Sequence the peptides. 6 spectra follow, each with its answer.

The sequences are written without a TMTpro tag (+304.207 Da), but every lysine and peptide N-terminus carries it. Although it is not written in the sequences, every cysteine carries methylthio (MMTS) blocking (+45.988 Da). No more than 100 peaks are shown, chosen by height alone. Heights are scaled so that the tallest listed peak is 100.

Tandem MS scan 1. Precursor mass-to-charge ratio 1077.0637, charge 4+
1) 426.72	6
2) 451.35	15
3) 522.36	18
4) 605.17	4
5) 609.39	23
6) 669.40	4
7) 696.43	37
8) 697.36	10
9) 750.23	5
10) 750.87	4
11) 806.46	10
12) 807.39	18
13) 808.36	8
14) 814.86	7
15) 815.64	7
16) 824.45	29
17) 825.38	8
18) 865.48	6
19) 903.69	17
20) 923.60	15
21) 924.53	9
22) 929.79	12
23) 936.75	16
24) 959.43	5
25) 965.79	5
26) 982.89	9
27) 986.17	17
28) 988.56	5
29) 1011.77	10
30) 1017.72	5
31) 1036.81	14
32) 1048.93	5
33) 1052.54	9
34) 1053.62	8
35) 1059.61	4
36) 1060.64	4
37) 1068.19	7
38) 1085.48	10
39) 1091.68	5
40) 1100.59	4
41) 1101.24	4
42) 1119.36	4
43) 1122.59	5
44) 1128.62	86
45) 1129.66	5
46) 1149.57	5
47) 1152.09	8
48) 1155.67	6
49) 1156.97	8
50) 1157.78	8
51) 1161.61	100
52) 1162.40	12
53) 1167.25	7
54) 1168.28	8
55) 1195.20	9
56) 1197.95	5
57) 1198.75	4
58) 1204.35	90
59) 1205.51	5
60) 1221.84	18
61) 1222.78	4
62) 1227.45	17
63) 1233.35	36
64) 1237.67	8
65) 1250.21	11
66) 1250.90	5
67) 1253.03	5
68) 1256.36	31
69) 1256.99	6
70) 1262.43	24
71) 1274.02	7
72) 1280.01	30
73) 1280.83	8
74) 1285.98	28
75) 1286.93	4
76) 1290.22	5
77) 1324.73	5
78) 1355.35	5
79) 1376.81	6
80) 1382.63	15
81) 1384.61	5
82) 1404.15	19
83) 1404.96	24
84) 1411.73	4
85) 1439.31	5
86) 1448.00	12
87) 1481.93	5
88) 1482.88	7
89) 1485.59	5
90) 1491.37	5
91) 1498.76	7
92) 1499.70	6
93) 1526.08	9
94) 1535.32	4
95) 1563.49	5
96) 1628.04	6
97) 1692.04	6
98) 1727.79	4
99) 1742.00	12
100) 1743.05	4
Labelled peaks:
1161.61  b25+++
1204.35  b26+++
1128.62  b24+++
696.43  y4
1233.35  b27+++
824.45  y5
1285.98  b29+++
609.39  y3
1404.15  b18++ or y23++
522.36  y2
1221.84  b15++
807.39  y5-NH3
903.69  b17+++
986.17  b11++
451.35  y1
923.60  y6
929.79  b10++
1448.00  b19++
806.46  y5-H2O
697.36  y4 isotope
1085.48  b23+++
924.53  y6 isotope
1052.54  y7
808.36  y5-NH3 isotope
1237.67  y9
825.38  y5 isotope
1168.28  y19++
1498.76  y12
865.48  b9++
1692.04  b24++
1491.37  b20++
1290.22  b16++
1324.73  y10
1563.49  b22++
1411.73  y11
1100.59  b13++
Candidate: KDIENQYETQITQIEHEVSSSGQEVQSSAK, probability 0.99

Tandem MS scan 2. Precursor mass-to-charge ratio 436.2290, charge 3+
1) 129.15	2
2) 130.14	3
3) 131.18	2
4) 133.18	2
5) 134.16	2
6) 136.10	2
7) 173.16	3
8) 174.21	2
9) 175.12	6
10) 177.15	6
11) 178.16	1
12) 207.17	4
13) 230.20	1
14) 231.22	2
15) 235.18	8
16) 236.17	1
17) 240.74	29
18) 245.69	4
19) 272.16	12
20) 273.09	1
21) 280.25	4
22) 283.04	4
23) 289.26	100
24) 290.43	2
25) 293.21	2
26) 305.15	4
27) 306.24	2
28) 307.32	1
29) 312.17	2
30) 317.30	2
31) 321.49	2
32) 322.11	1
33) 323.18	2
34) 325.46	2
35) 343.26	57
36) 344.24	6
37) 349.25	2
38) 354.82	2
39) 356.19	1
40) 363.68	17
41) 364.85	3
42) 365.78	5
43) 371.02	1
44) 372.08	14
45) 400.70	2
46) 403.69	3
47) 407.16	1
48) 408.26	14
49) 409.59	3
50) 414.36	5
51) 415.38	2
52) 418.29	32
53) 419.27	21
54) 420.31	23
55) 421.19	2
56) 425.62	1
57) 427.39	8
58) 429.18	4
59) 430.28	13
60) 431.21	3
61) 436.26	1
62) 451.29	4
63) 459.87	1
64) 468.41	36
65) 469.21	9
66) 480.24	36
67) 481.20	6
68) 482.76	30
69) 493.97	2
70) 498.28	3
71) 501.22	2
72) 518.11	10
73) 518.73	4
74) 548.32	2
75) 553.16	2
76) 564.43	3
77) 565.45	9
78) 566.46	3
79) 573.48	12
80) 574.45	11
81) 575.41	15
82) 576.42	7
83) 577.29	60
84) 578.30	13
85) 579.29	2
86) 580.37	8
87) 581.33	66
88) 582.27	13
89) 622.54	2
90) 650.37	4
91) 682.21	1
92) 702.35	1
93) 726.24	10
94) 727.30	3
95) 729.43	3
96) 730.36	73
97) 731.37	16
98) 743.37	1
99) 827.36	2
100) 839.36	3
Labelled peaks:
289.26  y5++
730.36  b3
581.33  b2
577.29  y5
343.26  y3
468.41  b1
480.24  y4
482.76  b5++
240.74  y4++
420.31  y7++
363.68  y6++
731.37  b3 isotope
578.30  y5 isotope
582.27  b2 isotope
430.28  precursor-H2O+++
272.16  y2
726.24  y6
518.11  b6++
469.21  b1 isotope
481.20  y4 isotope
175.12  y1
839.36  y7
727.30  y6 isotope
827.36  b4
136.10  Y immonium
Candidate: YICPHAPR, probability 0.99

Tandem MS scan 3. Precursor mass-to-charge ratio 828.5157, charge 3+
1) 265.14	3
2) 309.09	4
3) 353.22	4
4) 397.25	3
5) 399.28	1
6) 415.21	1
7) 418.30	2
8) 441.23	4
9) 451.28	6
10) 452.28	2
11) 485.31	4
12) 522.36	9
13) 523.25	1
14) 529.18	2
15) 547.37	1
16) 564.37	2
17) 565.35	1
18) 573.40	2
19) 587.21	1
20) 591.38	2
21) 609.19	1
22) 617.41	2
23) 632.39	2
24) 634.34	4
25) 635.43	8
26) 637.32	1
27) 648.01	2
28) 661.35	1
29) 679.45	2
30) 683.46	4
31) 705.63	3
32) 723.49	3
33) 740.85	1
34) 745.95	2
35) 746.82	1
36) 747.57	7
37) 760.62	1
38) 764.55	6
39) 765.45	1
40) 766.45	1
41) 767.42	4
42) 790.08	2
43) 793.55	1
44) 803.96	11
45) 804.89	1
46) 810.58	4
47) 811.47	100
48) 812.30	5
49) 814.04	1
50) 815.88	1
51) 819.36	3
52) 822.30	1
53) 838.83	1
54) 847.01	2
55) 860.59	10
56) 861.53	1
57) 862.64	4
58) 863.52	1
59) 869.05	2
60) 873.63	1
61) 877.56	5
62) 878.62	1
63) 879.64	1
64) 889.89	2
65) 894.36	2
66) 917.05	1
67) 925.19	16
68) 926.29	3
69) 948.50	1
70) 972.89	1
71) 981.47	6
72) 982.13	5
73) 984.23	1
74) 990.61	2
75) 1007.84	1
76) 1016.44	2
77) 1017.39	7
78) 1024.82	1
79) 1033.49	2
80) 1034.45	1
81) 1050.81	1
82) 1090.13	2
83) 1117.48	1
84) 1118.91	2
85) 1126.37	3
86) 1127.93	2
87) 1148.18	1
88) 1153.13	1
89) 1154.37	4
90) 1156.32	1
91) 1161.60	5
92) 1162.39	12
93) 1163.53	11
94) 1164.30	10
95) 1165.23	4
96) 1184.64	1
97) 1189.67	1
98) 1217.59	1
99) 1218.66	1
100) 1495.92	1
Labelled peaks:
811.47  y9++
925.19  b11++
803.96  b9++
522.36  y2
635.43  y3
1017.39  b13++
764.55  y4
451.28  y1
877.56  y5
683.46  b7++
634.34  b3
990.61  y6
648.01  b6++
452.28  y1 isotope
878.62  y5 isotope
523.25  y2 isotope
765.45  y4 isotope
Candidate: LTDLDKAQLLEIAK, probability 0.99

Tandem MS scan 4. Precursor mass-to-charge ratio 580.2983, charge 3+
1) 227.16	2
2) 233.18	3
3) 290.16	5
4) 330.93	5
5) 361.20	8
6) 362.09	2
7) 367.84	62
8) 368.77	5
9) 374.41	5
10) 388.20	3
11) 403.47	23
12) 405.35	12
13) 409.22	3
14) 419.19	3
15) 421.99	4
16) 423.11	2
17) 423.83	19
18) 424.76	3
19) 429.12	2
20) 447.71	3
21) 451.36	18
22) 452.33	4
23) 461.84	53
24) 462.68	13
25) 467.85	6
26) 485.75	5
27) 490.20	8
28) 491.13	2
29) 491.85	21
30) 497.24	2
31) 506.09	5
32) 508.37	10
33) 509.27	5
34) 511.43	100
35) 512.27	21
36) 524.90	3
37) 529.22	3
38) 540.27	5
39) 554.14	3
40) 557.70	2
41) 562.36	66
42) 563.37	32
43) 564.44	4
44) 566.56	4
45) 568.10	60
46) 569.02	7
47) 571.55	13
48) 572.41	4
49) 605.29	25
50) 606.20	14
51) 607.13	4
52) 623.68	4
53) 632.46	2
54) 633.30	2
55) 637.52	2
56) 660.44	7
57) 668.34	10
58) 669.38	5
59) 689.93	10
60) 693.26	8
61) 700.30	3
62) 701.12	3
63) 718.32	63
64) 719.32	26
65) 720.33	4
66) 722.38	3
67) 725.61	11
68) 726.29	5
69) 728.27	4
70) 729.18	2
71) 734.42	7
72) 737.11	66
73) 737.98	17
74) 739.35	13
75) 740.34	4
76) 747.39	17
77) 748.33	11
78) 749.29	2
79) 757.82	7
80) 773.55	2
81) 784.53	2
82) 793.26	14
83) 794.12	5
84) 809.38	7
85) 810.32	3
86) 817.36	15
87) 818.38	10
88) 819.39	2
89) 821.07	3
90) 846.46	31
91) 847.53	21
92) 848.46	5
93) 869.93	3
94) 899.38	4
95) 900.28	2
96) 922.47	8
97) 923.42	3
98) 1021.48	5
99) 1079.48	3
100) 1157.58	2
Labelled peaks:
511.43  b6++
718.32  y6
568.10  b7++
461.84  b5++
719.32  y6 isotope
605.29  y5
817.36  y7
405.35  b4++
725.61  b10++
818.38  y7 isotope
689.93  b9++
922.47  b5
361.20  y3
490.20  y4
809.38  b4
660.44  b3
290.16  y2
1021.48  b6
540.27  y9++
419.19  b1
1079.48  y9
810.32  b4 isotope
409.22  y7++
923.42  b5 isotope
362.09  y3 isotope
632.46  a3
491.13  y4 isotope
Candidate: NLQCLVIDEADR, probability 0.90

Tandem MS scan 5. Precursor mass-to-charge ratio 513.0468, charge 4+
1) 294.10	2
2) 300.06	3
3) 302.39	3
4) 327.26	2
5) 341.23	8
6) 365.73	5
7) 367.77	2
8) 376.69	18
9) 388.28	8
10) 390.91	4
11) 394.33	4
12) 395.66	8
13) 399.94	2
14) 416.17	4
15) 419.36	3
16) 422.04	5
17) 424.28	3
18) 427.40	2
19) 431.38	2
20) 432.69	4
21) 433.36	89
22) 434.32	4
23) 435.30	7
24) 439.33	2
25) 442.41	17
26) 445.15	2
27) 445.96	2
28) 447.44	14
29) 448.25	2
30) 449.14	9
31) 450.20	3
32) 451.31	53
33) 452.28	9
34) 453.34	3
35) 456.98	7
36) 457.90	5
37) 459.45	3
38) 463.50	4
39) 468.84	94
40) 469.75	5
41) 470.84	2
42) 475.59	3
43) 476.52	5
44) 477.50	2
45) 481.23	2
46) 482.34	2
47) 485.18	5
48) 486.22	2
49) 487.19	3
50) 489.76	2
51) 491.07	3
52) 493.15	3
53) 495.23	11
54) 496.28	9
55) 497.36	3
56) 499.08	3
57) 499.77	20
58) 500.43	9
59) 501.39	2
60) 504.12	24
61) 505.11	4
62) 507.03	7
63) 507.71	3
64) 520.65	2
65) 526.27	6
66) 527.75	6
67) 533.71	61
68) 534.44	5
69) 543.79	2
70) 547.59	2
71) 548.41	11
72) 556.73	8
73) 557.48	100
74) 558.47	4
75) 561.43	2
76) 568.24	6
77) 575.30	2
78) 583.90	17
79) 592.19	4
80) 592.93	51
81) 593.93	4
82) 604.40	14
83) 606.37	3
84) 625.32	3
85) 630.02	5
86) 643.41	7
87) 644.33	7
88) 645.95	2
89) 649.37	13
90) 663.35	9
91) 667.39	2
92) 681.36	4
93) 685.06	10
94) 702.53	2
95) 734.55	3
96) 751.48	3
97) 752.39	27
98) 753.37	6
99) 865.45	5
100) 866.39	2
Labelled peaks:
557.48  y4++
468.84  b6++
433.36  b5++ or y1-H2O
451.31  y1
592.93  y5++
752.39  b4
499.77  y3++
442.41  y2++
583.90  b8++ or y5-H2O++
649.37  y6++
685.06  y7++
663.35  b3-H2O
452.28  y1 isotope
395.66  y5+++
568.24  b2
753.37  b4 isotope
865.45  b5
681.36  b3
419.36  b1
866.39  b5 isotope
Candidate: NCLALADDKK, probability 0.99

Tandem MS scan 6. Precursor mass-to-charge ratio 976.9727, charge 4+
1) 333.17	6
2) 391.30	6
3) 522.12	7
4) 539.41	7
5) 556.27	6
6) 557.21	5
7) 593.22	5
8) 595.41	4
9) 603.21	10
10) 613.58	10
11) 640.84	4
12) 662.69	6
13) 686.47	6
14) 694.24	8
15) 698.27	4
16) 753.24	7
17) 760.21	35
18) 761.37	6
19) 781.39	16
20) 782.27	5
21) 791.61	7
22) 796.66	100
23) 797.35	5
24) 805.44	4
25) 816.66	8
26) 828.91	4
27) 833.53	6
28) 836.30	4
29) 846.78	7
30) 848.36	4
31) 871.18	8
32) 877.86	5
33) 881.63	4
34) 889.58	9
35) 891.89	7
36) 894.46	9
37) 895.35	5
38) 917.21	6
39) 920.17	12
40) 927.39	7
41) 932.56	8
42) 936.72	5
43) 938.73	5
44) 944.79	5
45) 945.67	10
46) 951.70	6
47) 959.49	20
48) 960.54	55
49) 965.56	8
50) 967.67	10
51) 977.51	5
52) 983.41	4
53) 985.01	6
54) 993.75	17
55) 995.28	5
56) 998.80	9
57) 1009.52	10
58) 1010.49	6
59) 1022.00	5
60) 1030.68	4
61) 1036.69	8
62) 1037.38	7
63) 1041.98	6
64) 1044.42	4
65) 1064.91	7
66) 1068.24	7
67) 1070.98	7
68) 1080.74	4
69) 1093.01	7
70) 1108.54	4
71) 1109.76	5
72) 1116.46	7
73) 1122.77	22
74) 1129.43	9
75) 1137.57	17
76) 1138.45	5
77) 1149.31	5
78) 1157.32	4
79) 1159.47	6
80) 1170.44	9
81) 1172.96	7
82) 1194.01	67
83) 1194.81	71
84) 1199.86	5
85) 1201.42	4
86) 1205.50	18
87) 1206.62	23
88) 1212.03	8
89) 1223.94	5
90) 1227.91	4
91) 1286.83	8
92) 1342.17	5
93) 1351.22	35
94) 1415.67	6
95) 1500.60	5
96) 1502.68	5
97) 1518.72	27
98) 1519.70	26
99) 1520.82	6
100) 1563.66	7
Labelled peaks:
1194.01  b16++
960.54  y18++
760.21  y14++
1518.72  y14
1519.70  y14 isotope
1205.50  y11
993.75  b12++
1137.57  b15++
781.39  y7
920.17  b11++
1009.52  y9
894.46  y8
694.24  y6
1010.49  y9 isotope
593.22  y5
782.27  y7 isotope
895.35  y8 isotope
1108.54  y10
848.36  b5
Candidate: NGEENKDDDNVFSSNLPSEPVDISTAMSER, probability 0.99

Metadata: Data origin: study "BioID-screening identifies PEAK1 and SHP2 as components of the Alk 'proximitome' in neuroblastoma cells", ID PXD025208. The sample analysed here came from Homo sapiens. The study used BioID proximity labelling to identify proteins near the receptor tyrosine kinase ALK in neuroblastoma cells. Cells expressing inducible ALK-BirA* fusions were stimulated with ALKAL ligands with or without the ALK inhibitor lorlatinib. Biotinylated proteins were pulled down and quantified by TMT multiplexing. Conditions of this sample: strain: neuroblastoma cell line expressing inducible ALK-BirA*; material: cells; extract: streptavidin pull-down of biotinylated proteins. Proteins were cut into peptides with trypsin. Data were collected with CID fragmentation on Orbitrap Fusion Lumos. Fragments were measured at unit resolution, so match them within 0.5 m/z.